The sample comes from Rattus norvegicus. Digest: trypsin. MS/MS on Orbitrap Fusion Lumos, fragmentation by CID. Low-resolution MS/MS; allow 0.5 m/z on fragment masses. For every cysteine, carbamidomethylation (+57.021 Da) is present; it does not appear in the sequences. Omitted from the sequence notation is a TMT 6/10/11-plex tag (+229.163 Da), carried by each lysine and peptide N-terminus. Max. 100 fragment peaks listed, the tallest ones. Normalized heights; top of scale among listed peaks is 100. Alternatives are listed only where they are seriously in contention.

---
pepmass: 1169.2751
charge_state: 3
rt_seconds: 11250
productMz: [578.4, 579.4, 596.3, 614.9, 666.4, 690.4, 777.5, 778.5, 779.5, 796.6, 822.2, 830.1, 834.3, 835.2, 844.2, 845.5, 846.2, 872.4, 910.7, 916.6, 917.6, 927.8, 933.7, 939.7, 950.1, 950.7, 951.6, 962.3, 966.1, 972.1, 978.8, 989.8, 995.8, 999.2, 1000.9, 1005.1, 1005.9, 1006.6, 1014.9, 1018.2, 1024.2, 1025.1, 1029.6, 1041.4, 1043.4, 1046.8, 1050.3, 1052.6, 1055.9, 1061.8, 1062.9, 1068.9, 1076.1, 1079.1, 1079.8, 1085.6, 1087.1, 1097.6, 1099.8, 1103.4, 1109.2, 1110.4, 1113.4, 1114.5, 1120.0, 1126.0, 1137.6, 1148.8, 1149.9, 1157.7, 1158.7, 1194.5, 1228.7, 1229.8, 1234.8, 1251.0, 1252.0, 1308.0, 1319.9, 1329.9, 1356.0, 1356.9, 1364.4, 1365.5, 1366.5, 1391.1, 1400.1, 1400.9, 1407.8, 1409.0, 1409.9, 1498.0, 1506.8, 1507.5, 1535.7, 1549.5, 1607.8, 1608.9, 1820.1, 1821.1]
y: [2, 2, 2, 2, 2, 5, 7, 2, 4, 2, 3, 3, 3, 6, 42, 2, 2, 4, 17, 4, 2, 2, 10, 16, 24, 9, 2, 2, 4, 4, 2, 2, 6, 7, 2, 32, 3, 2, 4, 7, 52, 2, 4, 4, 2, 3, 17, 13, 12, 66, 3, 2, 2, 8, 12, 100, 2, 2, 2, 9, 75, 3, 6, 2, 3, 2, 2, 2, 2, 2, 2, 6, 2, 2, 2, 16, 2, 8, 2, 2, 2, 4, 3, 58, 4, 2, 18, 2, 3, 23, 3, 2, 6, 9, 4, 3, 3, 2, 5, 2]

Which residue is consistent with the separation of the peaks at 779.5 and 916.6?
Gap of 137.1 observed, consistent with residue mass 137.1 for histidine (H).

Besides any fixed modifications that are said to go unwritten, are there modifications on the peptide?
None to report.

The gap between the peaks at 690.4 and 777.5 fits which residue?
Measured gap 87.1 versus residue mass 87.0: a match to serine (S).

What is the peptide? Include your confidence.
ESGYLHIQATKPDTVGCALNDSPVGLAAY
Confidence: 99%
Lower-ranked matches: nothing close

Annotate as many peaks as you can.
ion	m/z
b(27)+++	1085.6
b(28)+++	1109.2
b(26)+++	1061.8
b(21)++	1365.5
b(25)+++	1024.2
b(11)++	844.2
b(24)+++	1005.1
b(13)++	950.1
b(22)++	1409.0
b(22)-H2O++ or b(22)-NH3++	1400.1
b(15)++	1050.3
b(21)+++	910.7
b(19)++	1251.0
b(22)+++	939.7
b(26)-H2O+++ or b(26)-NH3+++	1055.9
b(22)-H2O+++	933.7
b(20)++	1308.0
y(8)	777.5
y(7)	690.4
b(6)	916.6
b(7)	1029.6
b(5)	779.5
y(16)	1607.8
y(24)++	1364.4
y(14)	1407.8
b(8)++	579.4
b(9)	1228.7
y(16) iso1	1608.9
y(8) iso1	778.5
b(9) iso1	1229.8
b(6) iso1	917.6

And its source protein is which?
Epoxide hydrolase 1 (Ephx1, P07687), residues 296 to 324.

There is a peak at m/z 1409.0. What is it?
That's b(22)++ at m/z 1409.0, in other words the first 22 residues (ESGYLHIQATKPDTVGCALNDS), charge 2+.